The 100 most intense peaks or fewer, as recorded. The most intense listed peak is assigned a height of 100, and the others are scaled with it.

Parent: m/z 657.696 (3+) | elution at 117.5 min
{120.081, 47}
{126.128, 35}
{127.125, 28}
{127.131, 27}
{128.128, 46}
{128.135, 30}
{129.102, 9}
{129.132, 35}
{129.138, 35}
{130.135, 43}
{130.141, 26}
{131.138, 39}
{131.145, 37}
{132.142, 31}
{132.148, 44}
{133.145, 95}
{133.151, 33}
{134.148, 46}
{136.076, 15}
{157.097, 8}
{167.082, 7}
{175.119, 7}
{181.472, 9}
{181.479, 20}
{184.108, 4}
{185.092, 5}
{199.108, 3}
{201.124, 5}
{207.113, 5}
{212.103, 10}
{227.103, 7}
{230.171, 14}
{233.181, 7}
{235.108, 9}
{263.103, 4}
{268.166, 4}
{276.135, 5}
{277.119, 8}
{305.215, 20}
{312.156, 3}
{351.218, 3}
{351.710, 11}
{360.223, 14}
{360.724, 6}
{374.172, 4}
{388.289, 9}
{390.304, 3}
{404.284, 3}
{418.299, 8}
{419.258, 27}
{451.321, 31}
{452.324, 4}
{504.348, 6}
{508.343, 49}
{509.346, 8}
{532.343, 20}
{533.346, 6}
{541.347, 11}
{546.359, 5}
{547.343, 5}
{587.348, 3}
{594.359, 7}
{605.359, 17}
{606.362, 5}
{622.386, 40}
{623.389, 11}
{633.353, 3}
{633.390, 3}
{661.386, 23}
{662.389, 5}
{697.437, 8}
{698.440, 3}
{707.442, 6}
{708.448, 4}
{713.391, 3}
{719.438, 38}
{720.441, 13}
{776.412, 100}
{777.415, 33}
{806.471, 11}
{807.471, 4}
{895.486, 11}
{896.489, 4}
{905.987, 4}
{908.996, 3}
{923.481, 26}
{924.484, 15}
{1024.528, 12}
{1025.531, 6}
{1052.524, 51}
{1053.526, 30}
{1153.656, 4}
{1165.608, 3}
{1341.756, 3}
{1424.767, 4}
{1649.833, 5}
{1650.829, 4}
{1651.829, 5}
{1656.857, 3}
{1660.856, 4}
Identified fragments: 451.321: y1 +K[TMTpro], 508.343: y2 +G, 622.386: y3 +N, 719.438: y4 +P, 360.223: y4 2+, 806.471: y5 +S, 419.258: b1 +[TMTpro]-N, 532.343: b2 +L, 661.386: b3 +E, 776.412: b4 +D, 923.481: b5 +F, 1052.524: b6 +E, 1165.608: b7 +I, 605.359: y3-NH3, 351.710: y4-NH3 2+, 504.348: a2, 633.390: a3, 895.486: a5, 1024.528: a6, 157.097: SP-CO internal, 167.082: SP-H2O internal, 184.108: PN-CO internal, 185.092: SP internal, 201.124: IS internal, 212.103: PN internal, 235.108: DF-CO internal, 263.103: DF internal, 277.119: FE internal, 120.081: imm. F, 305.215: whole tag, 126.128: reporter ion, 127.125: reporter ion, 127.131: reporter ion, 128.128: reporter ion, 128.135: reporter ion, 129.132: reporter ion, 129.138: reporter ion, 130.135: reporter ion, 130.141: reporter ion, 131.138: reporter ion, 131.145: reporter ion, 132.142: reporter ion, 132.148: reporter ion, 133.145: reporter ion, 133.151: reporter ion, 134.148: reporter ion, 360.724: y4 2+ isotope, 452.324: y1 isotope, 509.346: y2 isotope, 533.346: b2 isotope, 606.362: y3-NH3 isotope, 623.389: y3 isotope, 662.389: b3 isotope, 720.441: y4 isotope, 777.415: b4 isotope, 807.471: y5 isotope, 896.489: a5 isotope, 924.484: b5 isotope, 1025.531: a6 isotope, 1053.526: b6 isotope
Best hit: [TMTpro]-NLEDFEISPNGK[TMTpro] - high
Modified residues: a TMTpro tag on the N-terminus and a TMTpro tag on K12
Chemical formula: C75[13C]14H141N17[15N]4O28
Share of listed intensity explained: 85%
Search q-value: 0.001
Order not fixed by the main ion series: none

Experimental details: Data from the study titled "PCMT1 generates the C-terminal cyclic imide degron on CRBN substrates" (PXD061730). Species listed for the study: Homo sapiens and Mus musculus. The digest was prepared with trypsin. Recorded with HCD fragmentation (instrument: Orbitrap Eclipse).